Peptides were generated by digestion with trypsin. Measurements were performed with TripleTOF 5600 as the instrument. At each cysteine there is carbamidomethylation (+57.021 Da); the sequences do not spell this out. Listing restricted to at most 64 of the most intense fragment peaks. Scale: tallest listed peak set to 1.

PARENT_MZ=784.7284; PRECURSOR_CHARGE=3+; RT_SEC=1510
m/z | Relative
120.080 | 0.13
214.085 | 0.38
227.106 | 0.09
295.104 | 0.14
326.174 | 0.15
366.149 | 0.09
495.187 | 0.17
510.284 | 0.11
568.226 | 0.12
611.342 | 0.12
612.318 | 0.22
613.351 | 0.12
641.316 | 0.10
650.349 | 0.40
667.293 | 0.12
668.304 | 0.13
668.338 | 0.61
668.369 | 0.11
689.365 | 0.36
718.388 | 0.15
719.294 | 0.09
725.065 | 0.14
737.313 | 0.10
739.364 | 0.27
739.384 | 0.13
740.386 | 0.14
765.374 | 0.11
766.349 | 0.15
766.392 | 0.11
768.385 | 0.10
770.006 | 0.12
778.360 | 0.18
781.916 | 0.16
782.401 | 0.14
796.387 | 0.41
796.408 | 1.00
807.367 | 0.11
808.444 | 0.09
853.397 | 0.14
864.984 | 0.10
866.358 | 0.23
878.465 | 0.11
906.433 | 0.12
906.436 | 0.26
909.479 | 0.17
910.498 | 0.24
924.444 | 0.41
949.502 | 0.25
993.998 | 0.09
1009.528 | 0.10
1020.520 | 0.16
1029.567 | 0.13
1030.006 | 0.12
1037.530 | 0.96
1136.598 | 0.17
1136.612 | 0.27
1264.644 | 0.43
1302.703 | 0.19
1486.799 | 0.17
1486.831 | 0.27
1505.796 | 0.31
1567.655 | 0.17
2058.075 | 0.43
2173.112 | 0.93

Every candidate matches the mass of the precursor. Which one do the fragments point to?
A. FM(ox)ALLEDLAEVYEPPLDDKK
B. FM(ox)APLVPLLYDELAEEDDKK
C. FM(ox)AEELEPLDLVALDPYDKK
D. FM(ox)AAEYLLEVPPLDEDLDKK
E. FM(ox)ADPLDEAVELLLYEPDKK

Answer: C, FM(ox)AEELEPLDLVALDPYDKK. Looking at matched b and y ions, we get 4 for A, 3 for B, 13 for C, 3 for D and 3 for E.

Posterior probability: 99%
Matched peaks:
120.080: imm(F)
366.149: b3
495.187: b4
650.349: y5
719.294: b6-H2O
737.313: b6
765.374: y6
808.444: y14++
864.984: y15++
866.358: b7
878.465: y7
949.502: y8
993.998: y17++
1020.520: y18-H2O++
1486.831: y13
2058.075: y18